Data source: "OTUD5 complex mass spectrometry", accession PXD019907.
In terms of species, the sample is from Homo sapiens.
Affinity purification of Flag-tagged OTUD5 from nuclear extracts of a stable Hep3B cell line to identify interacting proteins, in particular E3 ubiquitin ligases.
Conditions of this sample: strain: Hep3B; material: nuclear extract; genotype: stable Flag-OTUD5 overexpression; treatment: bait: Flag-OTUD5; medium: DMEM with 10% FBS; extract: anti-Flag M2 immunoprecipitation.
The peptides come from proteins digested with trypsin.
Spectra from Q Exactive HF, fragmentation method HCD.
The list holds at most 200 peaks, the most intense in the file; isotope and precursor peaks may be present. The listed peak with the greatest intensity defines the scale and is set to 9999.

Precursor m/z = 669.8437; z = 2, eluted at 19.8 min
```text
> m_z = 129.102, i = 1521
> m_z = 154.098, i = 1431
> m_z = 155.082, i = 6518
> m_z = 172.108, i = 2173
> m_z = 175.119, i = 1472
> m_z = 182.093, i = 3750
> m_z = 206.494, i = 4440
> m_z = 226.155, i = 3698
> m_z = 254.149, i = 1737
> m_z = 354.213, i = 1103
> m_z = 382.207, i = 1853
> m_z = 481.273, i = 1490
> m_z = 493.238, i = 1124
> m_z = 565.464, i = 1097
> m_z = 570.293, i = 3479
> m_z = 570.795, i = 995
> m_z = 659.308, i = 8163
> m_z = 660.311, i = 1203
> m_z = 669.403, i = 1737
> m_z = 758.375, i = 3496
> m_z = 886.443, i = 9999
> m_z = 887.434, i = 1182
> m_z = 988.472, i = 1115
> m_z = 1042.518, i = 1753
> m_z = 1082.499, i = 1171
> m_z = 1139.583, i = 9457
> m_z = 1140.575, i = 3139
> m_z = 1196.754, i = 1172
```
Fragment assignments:
175.12: y1
659.31: y7
758.38: y8
886.44: y10
1042.52: y12
1139.58: y13
570.29: y13 2+
182.09: b2-H2O
493.24: b6-NH3
172.11: a2
155.08: PG internal
254.15: PGV internal
382.21: PGVGA internal
481.27: PGVGAV internal
570.80: y13 2+ M+1
660.31: y7 M+1
Candidates, best first:
1. QAPGVGAVGGGSPER [90%]
Mods: none; Elemental formula: C55H91N19O20; Theoretical neutral mass: 1337.6688 Da; From protein: OTU domain-containing protein 5 (OTUD5, Q96G74); Protein positions: 154-168; Organism: Homo sapiens